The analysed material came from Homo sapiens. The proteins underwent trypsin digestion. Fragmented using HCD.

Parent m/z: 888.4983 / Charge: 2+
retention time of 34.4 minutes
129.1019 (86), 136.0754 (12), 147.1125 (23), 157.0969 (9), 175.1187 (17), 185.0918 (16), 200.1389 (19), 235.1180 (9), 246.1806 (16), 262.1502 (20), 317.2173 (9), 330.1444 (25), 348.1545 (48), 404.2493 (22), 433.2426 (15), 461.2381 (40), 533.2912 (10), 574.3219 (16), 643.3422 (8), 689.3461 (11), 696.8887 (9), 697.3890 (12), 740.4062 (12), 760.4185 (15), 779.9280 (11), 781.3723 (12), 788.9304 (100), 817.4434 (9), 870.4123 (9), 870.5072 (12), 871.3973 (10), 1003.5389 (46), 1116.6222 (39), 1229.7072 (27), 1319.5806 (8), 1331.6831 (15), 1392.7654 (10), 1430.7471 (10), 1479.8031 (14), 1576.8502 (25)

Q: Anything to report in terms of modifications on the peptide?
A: None.

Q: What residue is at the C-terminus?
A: Lysine (K).

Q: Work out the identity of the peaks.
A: 147.1125: y(1) +K, 246.1806: y(2) +V, 317.2173: y(3) +A, 404.2493: y(4) +S, 533.2912: y(5) +E, 760.4185: y(7) +NL, 1003.5389: y(9) +DK, 1116.6222: y(10) +I, 1229.7072: y(11) +L, 1392.7654: y(12) +Y, 696.8887: y(12)++, 1479.8031: y(13) +S, 740.4062: y(13)++, 1576.8502: y(14) +P, 788.9304: y(14)++, 200.1389: b(2) +AK, 129.1019: y(1)-H2O, 870.5072: y(8)-H2O, 779.9280: y(14)-H2O++, 643.3422: b(6)-NH3, 157.0969: internal PS-CO, 185.0918: internal PS, 330.1444: internal PSY-H2O, 348.1545: internal PSY, 461.2381: internal PSYL, 574.3219: internal PSYLI, 689.3461: internal PSYLID, 136.0754: imm Y, 697.3890: y(12)++ iso1

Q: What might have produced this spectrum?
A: AKPSYLIDKNLESAVK, 0.99